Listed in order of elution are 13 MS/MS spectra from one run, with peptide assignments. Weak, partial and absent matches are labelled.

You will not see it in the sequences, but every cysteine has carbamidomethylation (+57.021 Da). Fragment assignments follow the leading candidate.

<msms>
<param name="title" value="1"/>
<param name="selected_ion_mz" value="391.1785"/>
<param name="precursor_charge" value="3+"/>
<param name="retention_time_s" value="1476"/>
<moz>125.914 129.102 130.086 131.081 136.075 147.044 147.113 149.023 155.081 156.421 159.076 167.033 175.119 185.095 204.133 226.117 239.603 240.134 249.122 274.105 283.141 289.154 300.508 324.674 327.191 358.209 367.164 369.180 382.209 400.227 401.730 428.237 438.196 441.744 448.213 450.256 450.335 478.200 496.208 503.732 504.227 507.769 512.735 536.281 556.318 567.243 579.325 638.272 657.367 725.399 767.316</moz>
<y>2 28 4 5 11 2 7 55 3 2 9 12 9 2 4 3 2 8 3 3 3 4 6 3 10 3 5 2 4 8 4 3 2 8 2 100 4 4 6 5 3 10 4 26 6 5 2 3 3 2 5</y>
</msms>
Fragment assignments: 129.102 -> y1-H2O; 147.113 -> y1; 496.208 -> y4; 767.316 -> y7; 503.732 -> y9-H2O(2+); 567.243 -> y5; 367.164 -> y3; 130.086 -> y1-NH3; 478.200 -> y4-H2O; 204.133 -> y2; 512.735 -> y9(2+); 638.272 -> y6; 504.227 -> y9-NH3(2+); 249.122 -> a2; 448.213 -> y8(2+); 239.603 -> y4-H2O(2+)
First choice: FEKEAAEM(diox)GK
Posterior probability: 40%
Other possibilities: none

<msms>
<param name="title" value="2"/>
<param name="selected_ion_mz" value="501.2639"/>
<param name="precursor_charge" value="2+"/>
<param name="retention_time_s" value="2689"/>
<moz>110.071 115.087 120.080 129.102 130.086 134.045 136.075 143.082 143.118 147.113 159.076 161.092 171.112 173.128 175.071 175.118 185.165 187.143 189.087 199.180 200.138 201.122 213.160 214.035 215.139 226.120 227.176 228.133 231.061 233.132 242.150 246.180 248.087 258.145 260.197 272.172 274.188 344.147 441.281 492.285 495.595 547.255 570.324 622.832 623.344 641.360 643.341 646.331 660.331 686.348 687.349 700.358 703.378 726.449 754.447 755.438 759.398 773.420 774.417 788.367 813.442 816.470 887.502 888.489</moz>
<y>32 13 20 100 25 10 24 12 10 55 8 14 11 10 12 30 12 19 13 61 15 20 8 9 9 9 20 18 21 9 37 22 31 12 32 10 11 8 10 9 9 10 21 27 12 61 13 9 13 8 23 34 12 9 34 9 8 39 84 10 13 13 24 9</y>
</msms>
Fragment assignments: 641.360 -> b7; 754.447 -> b8; 248.087 -> y2; 570.324 -> b6; 231.061 -> y2-NH3; 623.344 -> b7-H2O; 134.045 -> y1; 441.281 -> b5; 726.449 -> a8; 344.147 -> y3-NH3
First choice: KGAAIEALND
Posterior probability: 99%
Other possibilities: none

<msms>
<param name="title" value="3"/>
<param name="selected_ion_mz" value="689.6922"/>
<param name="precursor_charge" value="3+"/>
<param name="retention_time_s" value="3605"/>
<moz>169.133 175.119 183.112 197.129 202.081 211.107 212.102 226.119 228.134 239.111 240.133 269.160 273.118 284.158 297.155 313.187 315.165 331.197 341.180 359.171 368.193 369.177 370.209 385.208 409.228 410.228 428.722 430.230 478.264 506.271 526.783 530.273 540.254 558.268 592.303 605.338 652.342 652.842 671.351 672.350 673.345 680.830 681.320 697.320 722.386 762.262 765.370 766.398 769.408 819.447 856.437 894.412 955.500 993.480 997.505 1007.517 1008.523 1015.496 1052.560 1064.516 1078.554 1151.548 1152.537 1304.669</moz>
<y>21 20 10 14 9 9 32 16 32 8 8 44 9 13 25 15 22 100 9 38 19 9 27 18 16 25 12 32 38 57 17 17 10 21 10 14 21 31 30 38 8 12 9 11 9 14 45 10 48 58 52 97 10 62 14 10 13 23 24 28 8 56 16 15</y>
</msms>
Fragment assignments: 856.437 -> y8; 769.408 -> y7; 478.264 -> y9(2+); 672.350 -> y6; 430.230 -> y4; 1052.560 -> y10; 1015.496 -> b10; 315.165 -> y3-H2O; 385.208 -> y7(2+); 526.783 -> y10(2+); 997.505 -> b10-H2O; 284.158 -> int PVS; 428.722 -> y8(2+); 955.500 -> y9; 240.133 -> b2-H2O
First choice: EKLSQVN(deam)GGTPVSPIEPEGK
Posterior probability: 80%
Other possibilities: EKLSQ(deam)VNGGTPVSPIEPEGK - 10%

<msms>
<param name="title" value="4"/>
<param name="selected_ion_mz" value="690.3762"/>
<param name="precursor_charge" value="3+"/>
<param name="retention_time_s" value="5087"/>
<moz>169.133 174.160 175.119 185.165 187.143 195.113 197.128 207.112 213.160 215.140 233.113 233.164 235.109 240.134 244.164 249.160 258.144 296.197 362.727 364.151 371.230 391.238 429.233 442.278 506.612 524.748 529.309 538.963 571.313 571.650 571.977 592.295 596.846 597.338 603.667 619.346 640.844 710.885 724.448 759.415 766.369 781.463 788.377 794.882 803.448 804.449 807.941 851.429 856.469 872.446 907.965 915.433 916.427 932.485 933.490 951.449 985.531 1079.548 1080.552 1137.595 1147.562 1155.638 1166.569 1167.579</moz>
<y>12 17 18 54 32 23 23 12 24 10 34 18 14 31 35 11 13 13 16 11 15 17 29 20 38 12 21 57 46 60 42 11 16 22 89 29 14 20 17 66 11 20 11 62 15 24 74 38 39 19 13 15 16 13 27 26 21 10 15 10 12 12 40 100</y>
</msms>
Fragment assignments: 603.667 -> y19(3+); 807.941 -> y17(2+); 759.415 -> y16(2+); 571.650 -> y18(3+) M+1; 571.313 -> y18(3+); 856.469 -> y18(2+); 710.885 -> y15(2+); 781.463 -> y8; 442.278 -> y4; 175.119 -> y1; 233.164 -> a2; 391.238 -> y8(2+); 724.448 -> y7; 362.727 -> y7(2+); 596.846 -> y13(2+)
First choice: FLPPPPPMPGSGLGPGKPGLR
Posterior probability: 90%
Other possibilities: none

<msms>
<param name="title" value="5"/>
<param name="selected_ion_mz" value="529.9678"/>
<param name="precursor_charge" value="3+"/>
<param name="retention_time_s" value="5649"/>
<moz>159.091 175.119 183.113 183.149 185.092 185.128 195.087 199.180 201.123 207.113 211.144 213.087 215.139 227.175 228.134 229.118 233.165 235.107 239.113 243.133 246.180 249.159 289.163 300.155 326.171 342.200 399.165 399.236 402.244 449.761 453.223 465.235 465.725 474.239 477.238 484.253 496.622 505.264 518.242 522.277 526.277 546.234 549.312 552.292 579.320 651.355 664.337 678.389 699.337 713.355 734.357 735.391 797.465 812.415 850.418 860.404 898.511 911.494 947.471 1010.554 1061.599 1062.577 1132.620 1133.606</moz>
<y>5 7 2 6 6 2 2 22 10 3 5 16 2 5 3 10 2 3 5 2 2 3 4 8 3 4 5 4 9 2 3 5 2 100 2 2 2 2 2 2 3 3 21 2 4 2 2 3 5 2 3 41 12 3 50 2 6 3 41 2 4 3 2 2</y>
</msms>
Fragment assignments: 199.180 -> a2; 797.465 -> y7; 898.511 -> y8; 227.175 -> b2; 342.200 -> b3; 399.236 -> y7(2+); 1132.620 -> y10; 449.761 -> y8(2+); 246.180 -> y2
First choice: LIDLAYTPFHAVVK at M+1
Posterior probability: 75%
Other possibilities: none

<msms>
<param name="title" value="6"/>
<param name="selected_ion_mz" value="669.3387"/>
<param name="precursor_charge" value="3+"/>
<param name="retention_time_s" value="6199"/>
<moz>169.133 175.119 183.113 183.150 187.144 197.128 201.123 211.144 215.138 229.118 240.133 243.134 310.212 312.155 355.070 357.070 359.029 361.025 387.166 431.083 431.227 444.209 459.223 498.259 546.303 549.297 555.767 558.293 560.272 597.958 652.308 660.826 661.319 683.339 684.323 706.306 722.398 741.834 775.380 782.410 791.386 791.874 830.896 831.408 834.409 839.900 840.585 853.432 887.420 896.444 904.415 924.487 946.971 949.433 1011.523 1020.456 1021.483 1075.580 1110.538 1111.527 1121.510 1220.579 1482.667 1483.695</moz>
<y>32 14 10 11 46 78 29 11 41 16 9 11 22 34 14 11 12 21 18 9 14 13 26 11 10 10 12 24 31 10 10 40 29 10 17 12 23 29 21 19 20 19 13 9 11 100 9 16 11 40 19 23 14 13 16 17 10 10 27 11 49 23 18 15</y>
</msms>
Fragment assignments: 839.900 -> y15(2+); 197.128 -> b2-H2O; 1121.510 -> y10; 187.144 -> a2; 215.138 -> b2; 896.444 -> y16(2+); 312.155 -> int PVD; 560.272 -> y15(3+); 741.834 -> y13(2+); 201.123 -> y2-NH3; 459.223 -> int PVDF; 558.293 -> int PVDFV; 1220.579 -> y11; 310.212 -> b3-H2O; 791.386 -> y14(2+); 1482.667 -> y13; 1020.456 -> y9; 684.323 -> y12(2+); 946.971 -> y17(2+); 830.896 -> y15-H2O(2+); 949.433 -> y8; 444.209 -> y4; 706.306 -> y6; 834.409 -> y7; 211.144 -> int LP; 183.150 -> int LP-CO
First choice: ITLPVDFVTADKFDEN(-nh3)AK
Posterior probability: 40%
Other possibilities: none

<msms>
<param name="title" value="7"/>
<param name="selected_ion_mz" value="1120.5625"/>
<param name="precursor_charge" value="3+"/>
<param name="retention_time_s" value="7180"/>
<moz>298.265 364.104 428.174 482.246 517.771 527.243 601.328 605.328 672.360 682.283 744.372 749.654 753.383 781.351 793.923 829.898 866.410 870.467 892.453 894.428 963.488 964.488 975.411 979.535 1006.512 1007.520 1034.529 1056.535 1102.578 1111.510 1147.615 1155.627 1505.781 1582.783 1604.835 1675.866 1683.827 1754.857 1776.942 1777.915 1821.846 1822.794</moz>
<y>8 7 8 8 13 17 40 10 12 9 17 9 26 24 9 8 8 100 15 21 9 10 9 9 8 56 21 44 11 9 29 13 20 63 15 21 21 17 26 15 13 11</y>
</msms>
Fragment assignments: 870.467 -> y8; 1582.783 -> y14; 1056.535 -> y9; 601.328 -> y5; 1147.615 -> b11; 753.383 -> b14(2+); 1776.942 -> b17; 1034.529 -> b10; 1683.827 -> y15; 1675.866 -> b16; 1505.781 -> b14; 1754.857 -> y16; 527.243 -> int PDSQV; 744.372 -> b14-H2O(2+); 1604.835 -> b15; 892.453 -> b8; 1155.627 -> y10; 517.771 -> b10(2+); 672.360 -> y6; 964.488 -> b9 M+1; 963.488 -> b9; 793.923 -> b15-H2O(2+); 482.246 -> b9(2+); 428.174 -> int PDSQ
First choice: HNTPSLLEAALTQEVATPDSQVWPTAPDITR at M+1
Posterior probability: 90%
Other possibilities: none

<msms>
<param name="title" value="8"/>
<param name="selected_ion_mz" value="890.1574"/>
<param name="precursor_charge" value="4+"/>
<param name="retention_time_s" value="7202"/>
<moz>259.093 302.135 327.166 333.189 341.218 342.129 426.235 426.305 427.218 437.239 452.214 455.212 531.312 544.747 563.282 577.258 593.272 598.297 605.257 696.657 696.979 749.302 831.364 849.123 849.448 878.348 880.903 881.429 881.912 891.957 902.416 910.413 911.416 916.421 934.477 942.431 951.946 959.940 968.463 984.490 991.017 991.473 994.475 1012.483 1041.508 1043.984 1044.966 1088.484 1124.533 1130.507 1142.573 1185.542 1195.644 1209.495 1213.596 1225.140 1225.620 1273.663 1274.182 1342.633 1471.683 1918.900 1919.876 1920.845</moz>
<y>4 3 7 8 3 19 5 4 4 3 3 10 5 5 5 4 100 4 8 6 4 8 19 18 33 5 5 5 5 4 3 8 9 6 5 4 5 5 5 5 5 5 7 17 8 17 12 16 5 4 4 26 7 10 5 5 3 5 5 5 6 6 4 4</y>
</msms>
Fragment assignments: 593.272 -> y11(2+); 1185.542 -> y11; 831.364 -> y15(2+); 1043.984 -> y20(2+); 1088.484 -> y10; 749.302 -> y7; 1041.508 -> b10; 333.189 -> y3; 327.166 -> int PSAA; 1471.683 -> b14; 916.421 -> y17(2+); 878.348 -> y8; 1213.596 -> b12; 951.946 -> y18(2+); 426.235 -> int PSAAV; 544.747 -> y10(2+); 1342.633 -> b13; 880.903 -> y16(2+); 1142.573 -> b11; 259.093 -> int EE; 942.431 -> b9; 577.258 -> y5; 437.239 -> int EIPP; 341.218 -> b4; 302.135 -> int TAE
First choice: LGLGIDEDEVTAEEPSAAVPDEIPPLEGDEDASR and a sodium ion in place of a proton (+21.982 Da), position not fixed by the fragments
Posterior probability: 90%
Other possibilities: none

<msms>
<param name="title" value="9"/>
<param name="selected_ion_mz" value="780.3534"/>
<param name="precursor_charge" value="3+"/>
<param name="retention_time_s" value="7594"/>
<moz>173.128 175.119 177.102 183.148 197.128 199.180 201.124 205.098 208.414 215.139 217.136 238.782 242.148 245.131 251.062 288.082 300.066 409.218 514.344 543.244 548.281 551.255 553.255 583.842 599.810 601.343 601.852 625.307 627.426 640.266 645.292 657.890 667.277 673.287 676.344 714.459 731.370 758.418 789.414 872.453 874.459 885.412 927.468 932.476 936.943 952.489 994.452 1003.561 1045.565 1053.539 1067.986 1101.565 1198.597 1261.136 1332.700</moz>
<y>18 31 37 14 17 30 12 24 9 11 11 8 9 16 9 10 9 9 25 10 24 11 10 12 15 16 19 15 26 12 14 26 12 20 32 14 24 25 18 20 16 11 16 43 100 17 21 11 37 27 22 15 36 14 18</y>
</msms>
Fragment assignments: 936.943 -> y15(2+); 177.102 -> a2; 676.344 -> y5; 175.119 -> y1; 1053.539 -> y8; 548.281 -> y4; 205.098 -> b2; 1067.986 -> y17(2+); 994.452 -> y16(2+); 952.489 -> y7
First choice: GFFDPNTEENLTYLQLMER with a sodium ion in place of a proton (+21.982 Da); the site is not settled
Posterior probability: 90%
Other possibilities: none

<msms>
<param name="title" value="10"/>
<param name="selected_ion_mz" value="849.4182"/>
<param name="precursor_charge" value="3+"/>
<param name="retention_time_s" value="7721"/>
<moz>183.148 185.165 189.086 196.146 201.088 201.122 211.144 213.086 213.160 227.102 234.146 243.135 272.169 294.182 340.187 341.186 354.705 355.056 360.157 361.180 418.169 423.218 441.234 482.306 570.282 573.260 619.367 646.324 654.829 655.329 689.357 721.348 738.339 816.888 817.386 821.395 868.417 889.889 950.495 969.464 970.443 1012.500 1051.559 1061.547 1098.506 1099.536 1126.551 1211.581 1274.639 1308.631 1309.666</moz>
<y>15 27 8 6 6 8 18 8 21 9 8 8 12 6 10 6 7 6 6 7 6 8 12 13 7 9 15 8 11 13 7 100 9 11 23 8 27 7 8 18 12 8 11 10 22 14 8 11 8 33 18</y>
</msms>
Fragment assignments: 721.348 -> y6; 1308.631 -> y11; 185.165 -> a2; 868.417 -> y7; 1098.506 -> y9; 213.160 -> b2; 969.464 -> y8; 211.144 -> int PL; 183.148 -> int PL-CO; 655.329 -> y11(2+) M+1; 441.234 -> int PLET; 654.829 -> y11(2+); 1211.581 -> y10; 340.187 -> int EPL; 227.102 -> int EP; 646.324 -> y11-NH3(2+); 950.495 -> b8; 243.135 -> int LE; 234.146 -> y2; 361.180 -> y6(2+); 360.157 -> int PFD; 201.088 -> int AE
First choice: VILAEFNYSAEPLETFPFDQSK at M+1
Posterior probability: 90%
Other possibilities: none

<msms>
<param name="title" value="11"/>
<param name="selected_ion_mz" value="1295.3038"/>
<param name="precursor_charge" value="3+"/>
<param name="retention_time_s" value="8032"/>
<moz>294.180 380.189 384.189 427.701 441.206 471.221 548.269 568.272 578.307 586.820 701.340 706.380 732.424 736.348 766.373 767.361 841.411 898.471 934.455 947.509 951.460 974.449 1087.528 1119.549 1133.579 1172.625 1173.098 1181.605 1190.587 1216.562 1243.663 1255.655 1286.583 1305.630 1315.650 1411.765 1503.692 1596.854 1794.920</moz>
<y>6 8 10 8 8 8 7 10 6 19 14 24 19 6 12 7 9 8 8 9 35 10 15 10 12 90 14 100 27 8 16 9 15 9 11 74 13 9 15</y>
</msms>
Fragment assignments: 1181.605 -> y23(2+); 1172.625 -> y10; 1411.765 -> y13; 706.380 -> y13(2+); 732.424 -> y6; 586.820 -> y10(2+); 1243.663 -> y11; 1794.920 -> y17; 1087.528 -> b11; 1173.098 -> y23-NH3(2+); 701.340 -> b7; 1503.692 -> b15-H2O; 974.449 -> b10; 384.189 -> int PGQT; 568.272 -> int PPGQTS; 841.411 -> b9-H2O; 947.509 -> y8; 1596.854 -> y15; 1305.630 -> b13; 471.221 -> int PGQTS; 441.206 -> int PQTN; 1216.562 -> b12-H2O; 380.189 -> int PPGQ; 294.180 -> y2; 578.307 -> y10-NH3(2+)
First choice: SSANDLLASDIFASEPPGQTSPTGQPAAPQTNPLDLFK at M+1
Posterior probability: 90%
Other possibilities: none

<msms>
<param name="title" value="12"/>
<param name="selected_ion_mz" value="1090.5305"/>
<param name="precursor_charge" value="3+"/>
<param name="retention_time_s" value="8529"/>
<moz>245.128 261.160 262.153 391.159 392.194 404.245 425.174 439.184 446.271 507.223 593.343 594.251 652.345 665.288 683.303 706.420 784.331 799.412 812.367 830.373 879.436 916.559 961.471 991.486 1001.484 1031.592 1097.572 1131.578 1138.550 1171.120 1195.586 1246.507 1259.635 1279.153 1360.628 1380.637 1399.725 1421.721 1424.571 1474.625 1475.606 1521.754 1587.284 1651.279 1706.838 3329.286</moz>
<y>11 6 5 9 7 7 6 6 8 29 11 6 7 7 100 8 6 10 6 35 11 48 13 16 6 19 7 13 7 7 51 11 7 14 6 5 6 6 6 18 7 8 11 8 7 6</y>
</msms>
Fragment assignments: 1195.586 -> y21(2+); 916.559 -> y8; 1031.592 -> y9; 879.436 -> b7; 593.343 -> y5; 391.159 -> int FQD; 446.271 -> y4; 706.420 -> y6; 1138.550 -> y20-NH3(2+)
First choice: FEFQDVIPPDDFLTSDEELDPILFGTLR at M+1
Posterior probability: 60%
Other possibilities: none

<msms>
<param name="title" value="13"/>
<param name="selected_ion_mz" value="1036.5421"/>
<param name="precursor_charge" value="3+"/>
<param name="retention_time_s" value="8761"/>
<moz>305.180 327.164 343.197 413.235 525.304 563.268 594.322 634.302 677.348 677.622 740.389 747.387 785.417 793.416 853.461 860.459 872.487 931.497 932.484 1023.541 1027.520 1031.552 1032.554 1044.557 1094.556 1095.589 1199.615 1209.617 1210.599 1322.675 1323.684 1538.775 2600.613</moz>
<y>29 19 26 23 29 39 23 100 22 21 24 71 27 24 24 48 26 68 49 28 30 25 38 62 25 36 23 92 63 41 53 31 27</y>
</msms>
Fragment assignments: 634.302 -> y6; 1209.617 -> y11; 747.387 -> y7; 931.497 -> y9; 1044.557 -> b9; 1323.684 -> y12 M+1; 860.459 -> y8; 1322.675 -> y12; 563.268 -> y5; 1027.520 -> b9-NH3; 305.180 -> y3; 525.304 -> int PAVSGL; 1031.552 -> y20(2+); 1094.556 -> y10
First choice: AEGLWNLFLPAVSGLSQLDYALIAEETGK at M+2
Posterior probability: 85%
Other possibilities: none

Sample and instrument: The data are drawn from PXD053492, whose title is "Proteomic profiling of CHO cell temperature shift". Origin (species): Cricetulus griseus. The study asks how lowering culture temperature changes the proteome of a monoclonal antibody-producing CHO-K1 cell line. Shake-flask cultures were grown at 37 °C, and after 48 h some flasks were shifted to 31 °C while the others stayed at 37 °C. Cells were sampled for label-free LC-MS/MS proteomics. The sample: strain: CHO-K1 (monoclonal antibody producing); material: cells; medium: SFM-II; treatment: 37 °C (no shift). enzyme=trypsin. Instrument: Orbitrap Eclipse, HCD.